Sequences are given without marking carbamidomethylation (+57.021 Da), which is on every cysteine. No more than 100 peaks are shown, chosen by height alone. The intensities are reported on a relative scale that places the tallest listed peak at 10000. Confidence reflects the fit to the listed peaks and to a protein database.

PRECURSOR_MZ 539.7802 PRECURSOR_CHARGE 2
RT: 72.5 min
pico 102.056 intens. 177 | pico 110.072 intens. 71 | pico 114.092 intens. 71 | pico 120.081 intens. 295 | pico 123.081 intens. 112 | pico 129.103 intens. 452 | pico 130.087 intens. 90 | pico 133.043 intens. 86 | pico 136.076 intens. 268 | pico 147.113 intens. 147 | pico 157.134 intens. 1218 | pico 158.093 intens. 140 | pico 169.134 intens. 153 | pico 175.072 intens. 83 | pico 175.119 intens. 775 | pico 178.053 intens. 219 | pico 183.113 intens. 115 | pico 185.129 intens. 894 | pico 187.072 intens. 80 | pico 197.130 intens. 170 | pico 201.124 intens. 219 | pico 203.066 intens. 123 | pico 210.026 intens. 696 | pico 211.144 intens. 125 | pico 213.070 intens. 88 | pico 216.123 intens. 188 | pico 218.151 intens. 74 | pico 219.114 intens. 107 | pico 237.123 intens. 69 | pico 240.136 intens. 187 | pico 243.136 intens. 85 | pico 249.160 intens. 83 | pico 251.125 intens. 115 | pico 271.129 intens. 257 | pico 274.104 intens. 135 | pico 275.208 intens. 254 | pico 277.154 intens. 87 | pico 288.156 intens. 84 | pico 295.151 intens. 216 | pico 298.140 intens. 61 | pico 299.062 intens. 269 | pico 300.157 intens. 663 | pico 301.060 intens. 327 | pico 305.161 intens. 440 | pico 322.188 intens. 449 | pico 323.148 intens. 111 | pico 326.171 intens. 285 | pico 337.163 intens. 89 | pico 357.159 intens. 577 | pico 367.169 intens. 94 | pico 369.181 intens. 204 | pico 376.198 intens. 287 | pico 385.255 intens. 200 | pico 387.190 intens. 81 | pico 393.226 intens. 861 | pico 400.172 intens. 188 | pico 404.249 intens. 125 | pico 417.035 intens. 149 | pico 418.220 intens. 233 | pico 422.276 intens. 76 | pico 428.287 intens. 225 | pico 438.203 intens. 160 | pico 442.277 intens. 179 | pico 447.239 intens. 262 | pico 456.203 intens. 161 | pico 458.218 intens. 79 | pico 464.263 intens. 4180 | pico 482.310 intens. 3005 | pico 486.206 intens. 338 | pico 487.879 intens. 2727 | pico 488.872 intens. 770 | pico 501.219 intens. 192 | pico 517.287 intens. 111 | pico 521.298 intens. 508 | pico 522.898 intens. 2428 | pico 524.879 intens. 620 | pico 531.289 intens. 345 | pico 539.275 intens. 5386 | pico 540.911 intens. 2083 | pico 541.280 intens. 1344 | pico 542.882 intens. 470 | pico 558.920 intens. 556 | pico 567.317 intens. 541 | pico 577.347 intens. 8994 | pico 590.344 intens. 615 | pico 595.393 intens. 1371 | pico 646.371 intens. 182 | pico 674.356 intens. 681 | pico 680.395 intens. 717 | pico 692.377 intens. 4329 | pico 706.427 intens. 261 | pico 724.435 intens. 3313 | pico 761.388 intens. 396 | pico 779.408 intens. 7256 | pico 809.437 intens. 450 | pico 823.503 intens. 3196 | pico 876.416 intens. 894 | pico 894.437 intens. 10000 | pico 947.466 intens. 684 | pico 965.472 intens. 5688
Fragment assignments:
120.081 F immonium
157.134 a2
158.093 y1-NH3
175.072 int. DS-CO
175.119 y1
185.129 b2
187.072 int. AD
203.066 int. DS
219.114 int. AF
274.104 int. ADS
300.157 b3
305.161 y2-NH3
322.188 y2
369.181 b4-H2O
376.198 y3-NH3
387.190 b4
393.226 y3
447.239 y4-NH3
464.263 y4
577.347 y5
692.377 y6
779.408 y7
876.416 y8-H2O
894.437 y8
947.466 y9-H2O
965.472 y9
Leading candidate: LADSN(deam)IAAFR, near certain
Elemental formula: C47H75N13O16 | Monoisotopic mass: 1077.5455 Da | Mass error: +0.3 ppm | Matched intensity: 54% | Cleavages seen: 9 of 9 | Protein's organism: Chlamydomonas reinhardtii | Observed mass: 1077.546 Da

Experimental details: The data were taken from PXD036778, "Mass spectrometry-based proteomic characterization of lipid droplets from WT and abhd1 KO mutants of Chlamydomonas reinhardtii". Sample: Chlamydomonas reinhardtii. Experimental condition: material: isolated lipid droplets; treatment: nitrogen starvation; genotype: abhd1-2 knockout. Digested with trypsin. Spectra were acquired on Q Exactive HF.